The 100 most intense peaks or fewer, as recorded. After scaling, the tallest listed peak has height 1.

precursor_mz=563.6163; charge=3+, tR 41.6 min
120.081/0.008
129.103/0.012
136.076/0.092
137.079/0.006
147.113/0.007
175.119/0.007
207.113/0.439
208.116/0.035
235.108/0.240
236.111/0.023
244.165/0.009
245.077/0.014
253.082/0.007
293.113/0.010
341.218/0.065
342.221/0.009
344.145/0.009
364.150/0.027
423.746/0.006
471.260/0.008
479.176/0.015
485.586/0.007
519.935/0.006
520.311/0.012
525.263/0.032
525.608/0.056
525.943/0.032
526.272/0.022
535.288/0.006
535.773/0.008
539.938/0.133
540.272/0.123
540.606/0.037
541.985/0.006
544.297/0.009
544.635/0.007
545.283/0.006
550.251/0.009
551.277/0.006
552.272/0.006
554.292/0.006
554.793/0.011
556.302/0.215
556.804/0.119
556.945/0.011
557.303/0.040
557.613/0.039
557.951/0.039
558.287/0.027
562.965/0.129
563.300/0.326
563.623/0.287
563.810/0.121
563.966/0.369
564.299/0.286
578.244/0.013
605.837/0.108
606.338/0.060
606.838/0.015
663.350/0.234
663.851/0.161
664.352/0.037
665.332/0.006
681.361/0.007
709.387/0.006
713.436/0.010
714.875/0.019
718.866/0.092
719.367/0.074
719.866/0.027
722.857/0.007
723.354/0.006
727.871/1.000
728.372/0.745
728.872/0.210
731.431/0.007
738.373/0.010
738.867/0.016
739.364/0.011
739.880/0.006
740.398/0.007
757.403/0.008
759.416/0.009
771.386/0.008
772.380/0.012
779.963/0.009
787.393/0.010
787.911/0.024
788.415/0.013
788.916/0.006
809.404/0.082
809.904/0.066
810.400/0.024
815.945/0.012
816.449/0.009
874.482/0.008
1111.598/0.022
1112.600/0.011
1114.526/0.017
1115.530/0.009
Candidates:
1. AYEDVPWDKMLPPK | confident
Monoisotopic mass: 1687.8280 Da
Error: -0.5 ppm
Matched intensity: 70%
Bonds covered: 9 of 13
Assignments:
  147.113 y1
  244.165 y2
  341.218 y3
  713.436 y6
  1111.598 y9
  556.302 y9(2+)
  605.837 y10(2+)
  663.350 y11(2+)
  727.871 y12(2+)
  485.586 y12(3+)
  809.404 y13(2+)
  539.938 y13(3+)
  235.108 b2
  364.150 b3
  479.176 b4
  578.244 b5
  129.103 y1-18
  718.866 y12-18(2+)
  207.113 a2
  550.251 a5
  557.613 parent-18(3+)
  245.077 internal ED
  293.113 internal YE
  344.145 internal EDV
  771.386 internal PWDKML
  136.076 immonium Y
  137.079 immonium Y M+1
  208.116 a2 M+1
  236.111 b2 M+1
  342.221 y3 M+1
  540.272 y13(3+) M+1
  540.606 y13(3+) M+2
  556.804 y9(2+) M+1
  557.303 y9(2+) M+2
  557.951 parent-18(3+) M+1
  558.287 parent-18(3+) M+2
  606.338 y10(2+) M+1
  606.838 y10(2+) M+2
  663.851 y11(2+) M+1
  664.352 y11(2+) M+2
  719.367 y12-18(2+) M+1
  719.866 y12-18(2+) M+2
  728.372 y12(2+) M+1
  728.872 y12(2+) M+2
  809.904 y13(2+) M+1
  810.400 y13(2+) M+2
  1112.600 y9 M+1

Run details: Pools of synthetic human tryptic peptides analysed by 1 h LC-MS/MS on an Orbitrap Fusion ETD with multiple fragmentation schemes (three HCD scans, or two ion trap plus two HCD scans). Recorded for this sample: run type: standard. The spectra were recorded with HCD fragmentation. These are synthetic peptides, not a digest.